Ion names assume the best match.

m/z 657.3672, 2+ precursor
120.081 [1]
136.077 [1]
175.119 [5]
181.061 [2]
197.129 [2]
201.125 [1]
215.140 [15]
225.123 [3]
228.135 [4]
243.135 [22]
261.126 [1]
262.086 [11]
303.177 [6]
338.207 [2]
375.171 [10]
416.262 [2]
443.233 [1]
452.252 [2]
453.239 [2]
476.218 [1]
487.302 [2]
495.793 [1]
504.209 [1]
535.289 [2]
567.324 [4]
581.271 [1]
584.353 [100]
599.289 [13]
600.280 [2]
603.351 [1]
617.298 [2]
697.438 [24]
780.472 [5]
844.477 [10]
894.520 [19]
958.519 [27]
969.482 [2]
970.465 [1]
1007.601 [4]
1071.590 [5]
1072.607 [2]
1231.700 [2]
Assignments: {"175.119": "y1+", "215.140": "a2+", "225.123": "b2-H2O+", "228.135": "int. IN", "243.135": "b2+", "261.126": "int. M[+15.9949]I", "262.086": "int. NM[+15.9949]", "303.177": "y2+", "338.207": "b3-H2O+", "375.171": "int. INM[+15.9949]", "416.262": "y3+", "452.252": "b4-H2O+", "453.239": "b4-NH3+", "487.302": "y4+", "567.324": "y5-NH3+", "584.353": "y5+", "599.289": "b5-H2O+", "617.298": "b5+", "697.438": "y6+", "780.472": "y7-CH4SO+", "844.477": "y7+", "894.520": "y8-CH4SO+", "958.519": "y8+", "1007.601": "y9-CH4SO+", "1071.590": "y9+"}
Rank 1: ELINM[+15.9949]IPAIQR
Confidence: 99%
Also possible: n/a
Elemental formula: C57H100N16O17S; Theoretical neutral mass: 1312.7173 Da; Mass error: +1.9 ppm; Intensity explained: 92%; Bond coverage: 9 of 10; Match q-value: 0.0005; From protein: DmX-like protein 2 (DMXL2, Q8TDJ6); Residues: 1612-1622; Residues the ladder does not order: E1-L2

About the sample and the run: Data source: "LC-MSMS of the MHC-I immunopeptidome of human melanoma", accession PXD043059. Organism(s): Homo sapiens. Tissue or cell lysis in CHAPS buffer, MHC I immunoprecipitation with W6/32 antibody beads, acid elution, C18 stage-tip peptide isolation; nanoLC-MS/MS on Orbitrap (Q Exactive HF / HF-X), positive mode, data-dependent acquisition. Conditions of this sample: extract: MHC class I immunoprecipitated peptides. Undigested sample; no protease applied.